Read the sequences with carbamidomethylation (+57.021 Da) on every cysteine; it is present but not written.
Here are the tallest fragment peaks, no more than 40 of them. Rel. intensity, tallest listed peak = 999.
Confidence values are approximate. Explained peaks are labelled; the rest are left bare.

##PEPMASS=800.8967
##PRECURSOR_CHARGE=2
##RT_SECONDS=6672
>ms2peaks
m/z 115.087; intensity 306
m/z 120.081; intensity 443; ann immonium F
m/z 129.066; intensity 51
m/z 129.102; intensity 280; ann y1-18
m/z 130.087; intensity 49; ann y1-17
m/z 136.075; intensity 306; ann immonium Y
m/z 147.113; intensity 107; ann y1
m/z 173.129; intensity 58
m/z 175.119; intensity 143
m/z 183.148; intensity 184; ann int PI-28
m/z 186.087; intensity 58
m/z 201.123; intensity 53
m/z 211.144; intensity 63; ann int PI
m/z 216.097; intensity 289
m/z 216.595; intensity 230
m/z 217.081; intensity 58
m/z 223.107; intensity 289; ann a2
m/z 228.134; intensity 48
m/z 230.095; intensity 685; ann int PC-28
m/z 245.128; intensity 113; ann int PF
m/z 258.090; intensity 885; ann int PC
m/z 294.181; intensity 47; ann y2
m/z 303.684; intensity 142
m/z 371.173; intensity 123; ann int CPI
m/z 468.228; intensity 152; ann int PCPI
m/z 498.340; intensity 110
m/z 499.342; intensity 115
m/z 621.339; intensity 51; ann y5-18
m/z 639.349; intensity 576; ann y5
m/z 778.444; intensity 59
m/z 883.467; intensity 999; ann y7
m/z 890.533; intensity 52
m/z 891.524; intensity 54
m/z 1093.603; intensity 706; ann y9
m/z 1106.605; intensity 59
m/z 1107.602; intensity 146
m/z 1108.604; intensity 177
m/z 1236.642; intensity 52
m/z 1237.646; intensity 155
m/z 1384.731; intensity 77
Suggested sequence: SYPCPIPFPFTFK
Confidence: 0.90
Alternative assignments: none in contention
Mods: only the fixed ones; Error: -0.5 ppm; Matched intensity: 71%; Backbone bonds with an ion: 5 of 12; Source protein: SAM-dependent methyltransferase TehB (tehB, A0AAX1K4Z2); Location: 235-247; Taxon: Streptococcus mutans; Neutral mass: 1599.779 Da; Residues the ladder does not order: S1-C4, P5-I6, P7-F8, P9-T11

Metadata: Derived from Streptococcus mutans serotype C. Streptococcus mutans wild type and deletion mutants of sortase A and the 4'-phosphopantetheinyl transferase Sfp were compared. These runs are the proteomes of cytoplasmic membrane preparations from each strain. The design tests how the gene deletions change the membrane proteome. Sample details: material: cytoplasmic membrane; medium: Terleckyj defined medium; genotype: wild type. Proteolysis was carried out with trypsin. The instrument used was Q Exactive HF.